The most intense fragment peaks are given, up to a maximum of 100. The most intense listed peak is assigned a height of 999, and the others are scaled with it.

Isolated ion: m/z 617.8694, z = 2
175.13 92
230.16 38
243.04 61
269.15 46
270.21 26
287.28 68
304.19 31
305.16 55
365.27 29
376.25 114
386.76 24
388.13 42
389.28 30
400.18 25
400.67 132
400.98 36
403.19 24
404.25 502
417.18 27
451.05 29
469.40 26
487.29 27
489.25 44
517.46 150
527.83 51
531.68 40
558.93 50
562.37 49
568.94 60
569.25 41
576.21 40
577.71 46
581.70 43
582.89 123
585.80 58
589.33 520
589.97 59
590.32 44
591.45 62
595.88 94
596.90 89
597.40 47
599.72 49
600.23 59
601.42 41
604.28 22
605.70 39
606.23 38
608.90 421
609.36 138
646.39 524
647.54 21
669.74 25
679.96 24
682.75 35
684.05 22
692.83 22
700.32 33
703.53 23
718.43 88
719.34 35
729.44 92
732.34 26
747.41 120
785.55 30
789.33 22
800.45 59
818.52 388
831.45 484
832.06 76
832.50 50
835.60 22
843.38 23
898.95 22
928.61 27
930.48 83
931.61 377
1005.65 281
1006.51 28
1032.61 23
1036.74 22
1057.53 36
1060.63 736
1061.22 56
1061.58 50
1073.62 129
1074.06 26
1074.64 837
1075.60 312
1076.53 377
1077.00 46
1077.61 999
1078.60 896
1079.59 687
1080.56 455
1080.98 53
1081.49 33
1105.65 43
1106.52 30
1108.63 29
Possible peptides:
- [+304.2071]-VLETALER (99%)
PTMs: a TMTpro tag on the N-terminus
Elemental formula: C48[13C]7H96N12[15N]2O17
Error: -0.9 ppm
Explained intensity: 37%
Backbone bonds with an ion: 7 of 7
Observed mass: 1233.724 Da
Ion assignments: 175.13: y(1), 304.19: y(2), 376.25: a(1), 400.18: y(3)-NH3, 404.25: b(1), 417.18: y(3), 517.46: b(2), 589.33: y(5), 608.90: prec-H2O 2+, 646.39: b(3), 647.54: b(3) isotope, 700.32: y(6)-H2O, 718.43: y(6), 719.34: y(6) isotope, 729.44: b(4)-H2O, 747.41: b(4), 800.45: b(5)-H2O, 818.52: b(5), 831.45: y(7), 931.61: b(6), 1060.63: b(7)

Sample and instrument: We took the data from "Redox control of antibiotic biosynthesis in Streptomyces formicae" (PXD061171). Species: Streptomyces formicae. The sample: material: whole-cell biomass; medium: SFM agar; time: 5 days growth. enzyme=trypsin. Mass spectrometer Orbitrap Eclipse, fragmentation CID. MS2 resolution: low (0.5 m/z tolerance).